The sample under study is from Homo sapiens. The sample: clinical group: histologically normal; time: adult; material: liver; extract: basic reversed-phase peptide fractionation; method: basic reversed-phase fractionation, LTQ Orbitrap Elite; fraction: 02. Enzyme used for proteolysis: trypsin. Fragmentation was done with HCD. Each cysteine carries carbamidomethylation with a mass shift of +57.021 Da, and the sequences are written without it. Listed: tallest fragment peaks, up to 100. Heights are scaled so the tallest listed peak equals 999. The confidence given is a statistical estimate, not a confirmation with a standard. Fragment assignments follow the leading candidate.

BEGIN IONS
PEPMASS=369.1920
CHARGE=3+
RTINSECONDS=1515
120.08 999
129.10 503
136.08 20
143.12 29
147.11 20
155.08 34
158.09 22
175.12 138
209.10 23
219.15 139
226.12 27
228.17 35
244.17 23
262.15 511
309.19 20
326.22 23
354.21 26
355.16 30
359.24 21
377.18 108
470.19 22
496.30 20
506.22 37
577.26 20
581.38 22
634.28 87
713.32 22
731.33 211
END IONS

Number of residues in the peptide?
It contains 10 residues.

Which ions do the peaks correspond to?
immonium F at 120.08 | int(PG) at 155.08 | y1-NH3 at 158.09 | y1 at 175.12 | a2 at 219.15 | int(PGA) at 226.12 | int(VK) at 228.17 | y2 at 262.15 | int(KPGA) at 354.21 | int(PGAE) at 355.16 | y3 at 377.18 | int(PGAEN[Deamidated]) at 470.19 | y4 at 506.22 | y5 at 577.26 | y6 at 634.28 | y7-H2O at 713.32 | y7 at 731.33

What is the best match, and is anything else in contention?
FVKPGAEN[Deamidated]SR
Est. probability: 0.99